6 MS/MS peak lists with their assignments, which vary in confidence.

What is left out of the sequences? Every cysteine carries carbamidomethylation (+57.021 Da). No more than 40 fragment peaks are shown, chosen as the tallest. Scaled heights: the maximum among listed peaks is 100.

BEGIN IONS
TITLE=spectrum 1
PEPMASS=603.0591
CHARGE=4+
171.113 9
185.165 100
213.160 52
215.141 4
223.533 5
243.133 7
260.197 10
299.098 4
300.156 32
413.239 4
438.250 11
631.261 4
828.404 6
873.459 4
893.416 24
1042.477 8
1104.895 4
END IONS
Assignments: 260.197: y2 | 828.404: y14 2+ | 1042.477: y18 2+ | 213.160: b2 | 185.165: a2 | 171.113: int(LG) | 215.141: int(EI-CO) | 243.133: int(EI) | 300.156: int(LGE) | 413.239: int(ILGE)
Top candidate: VILGEIEDEEKGHKQAEDELK
Confidence in the match: weak, 60%

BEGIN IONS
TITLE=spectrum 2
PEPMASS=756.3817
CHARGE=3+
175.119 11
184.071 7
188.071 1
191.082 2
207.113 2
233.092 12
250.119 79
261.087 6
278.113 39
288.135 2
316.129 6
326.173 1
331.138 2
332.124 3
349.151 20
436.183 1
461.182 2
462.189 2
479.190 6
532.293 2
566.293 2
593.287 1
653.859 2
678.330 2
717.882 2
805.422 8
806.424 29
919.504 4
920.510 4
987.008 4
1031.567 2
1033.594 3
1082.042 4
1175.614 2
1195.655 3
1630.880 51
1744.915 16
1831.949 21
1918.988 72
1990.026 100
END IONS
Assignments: 175.119: y1 | 566.293: y4 | 532.293: y8 2+ | 717.882: y11 2+ | 1630.880: y13 | 1744.915: y14 | 1831.949: y15 | 1918.988: y16 | 1990.026: y17 | 278.113: b2 | 349.151: b3 | 436.183: b4 | 1175.614: y9-NH3 | 987.008: y17-NH3 2+ | 261.087: b2-NH3 | 331.138: b3-H2O | 332.124: b3-NH3 | 250.119: a2 | 326.173: int(PVE)
Top candidate: NYASSNPVEIEVLREVYER
Confidence in the match: very strong, 99%
Error: +0.1 ppm
Bonds covered: 9 of 18
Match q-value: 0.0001
Stretches of unproven order: N1-Y2, P7-V8, E9-E11, V12-E15, V16-E18

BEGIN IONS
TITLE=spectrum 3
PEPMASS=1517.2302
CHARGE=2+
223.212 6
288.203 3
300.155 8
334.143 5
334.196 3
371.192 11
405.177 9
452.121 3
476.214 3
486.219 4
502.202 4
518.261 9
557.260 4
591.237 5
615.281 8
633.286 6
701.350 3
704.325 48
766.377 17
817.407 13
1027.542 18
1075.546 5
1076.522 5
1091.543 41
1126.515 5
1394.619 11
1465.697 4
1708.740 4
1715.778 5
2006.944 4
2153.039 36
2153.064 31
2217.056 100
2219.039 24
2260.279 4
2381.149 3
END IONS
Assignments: 288.203: y2 | 766.377: y6 | 1091.543: y9 | 1394.619: y12 | 1708.740: y15 | 2006.944: y18 | 2217.056: y20 | 334.143: b3 | 405.177: b4 | 518.261: b5 | 633.286: b6 | 704.325: b7 | 817.407: b8 | 1027.542: b10 | 2153.064: b21 | 615.281: b6-H2O | 300.155: int(DAL) | 371.192: int(ADAL)
Top candidate: FADALDAIPLNLAENAGMDPIDTM(ox)TELR
Confidence in the match: strong, 90%
Error: -0.4 ppm
Bonds covered: 13 of 27
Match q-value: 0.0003
Stretches of unproven order: F1-D3, P9-L10, N11-A13, E14-A16, G17-D19, P20-I21, T23-E26, L27-R28

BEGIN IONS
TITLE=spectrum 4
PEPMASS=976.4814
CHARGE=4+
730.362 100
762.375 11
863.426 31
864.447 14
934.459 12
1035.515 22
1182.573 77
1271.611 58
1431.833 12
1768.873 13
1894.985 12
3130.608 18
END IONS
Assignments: 762.375: y6 | 863.426: y7 | 934.459: y8 | 1035.515: y9 | 1182.573: y10 | 730.362: b7 | 1271.611: b13
Top candidate: ARGSAWTPTTGNAITMTFIETGANTGIFTATNIEMQK
Confidence in the match: weak, 60%

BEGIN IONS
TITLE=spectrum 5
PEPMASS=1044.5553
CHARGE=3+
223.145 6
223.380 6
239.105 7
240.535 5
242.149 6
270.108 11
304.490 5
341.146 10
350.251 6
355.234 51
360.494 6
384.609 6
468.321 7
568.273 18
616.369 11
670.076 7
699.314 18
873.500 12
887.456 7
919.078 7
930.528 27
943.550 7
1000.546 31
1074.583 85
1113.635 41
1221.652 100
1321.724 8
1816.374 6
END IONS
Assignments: 616.369: y6 | 873.500: y9 | 930.528: y10 | 1074.583: y12 | 1221.652: y13 | 355.234: b3 | 468.321: b4 | 1000.546: b9 | 1113.635: b10 | 242.149: int(IQ) | 270.108: int(PDG) | 341.146: int(PDGA) | 568.273: int(PDGALN)
Top candidate: IIQIFQEAGLPDGALNMVFGSGGTVGAEIVK
Confidence in the match: strong, 90%
Error: +2.2 ppm
Bonds covered: 9 of 30
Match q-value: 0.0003
Stretches of unproven order: I1-Q3, F5-G9, P11-V18, G20-S21, G23-V25, G26-K31

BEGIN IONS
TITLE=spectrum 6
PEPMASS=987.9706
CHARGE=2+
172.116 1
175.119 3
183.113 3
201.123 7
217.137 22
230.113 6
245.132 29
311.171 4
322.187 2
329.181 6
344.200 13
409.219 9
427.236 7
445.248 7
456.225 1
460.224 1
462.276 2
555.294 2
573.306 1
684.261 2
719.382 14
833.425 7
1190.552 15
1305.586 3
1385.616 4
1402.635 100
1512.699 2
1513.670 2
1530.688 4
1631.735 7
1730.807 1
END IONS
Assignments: 175.119: y1 | 322.187: y2 | 409.219: y3 | 719.382: y6 | 833.425: y7 | 1190.552: y11 | 1305.586: y12 | 1402.635: y13 | 1530.688: y14 | 1631.735: y15 | 1730.807: y16 | 245.132: b2 | 344.200: b3 | 445.248: b4 | 573.306: b5 | 1385.616: y13-NH3 | 1513.670: y14-NH3 | 427.236: b4-H2O | 555.294: b5-H2O | 217.137: a2 | 183.113: int(VT-H2O) | 201.123: int(VT) | 230.113: int(TQ) | 311.171: int(PNV) | 329.181: int(VTQ)
Top candidate: MIVTQPDGGNENPNVSFR
Confidence in the match: very strong, 99%
Error: +0.1 ppm
Bonds covered: 11 of 17
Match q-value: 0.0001
Stretches of unproven order: M1-I2, G8-E11, P13-V15

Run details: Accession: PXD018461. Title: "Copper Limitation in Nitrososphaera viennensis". The sample was prepared from Nitrososphaera viennensis EN76. Proteins were digested with trypsin. Instrument for these spectra: Q Exactive Plus. Fragments with a clear isotope pattern were recalculated as singly charged ions.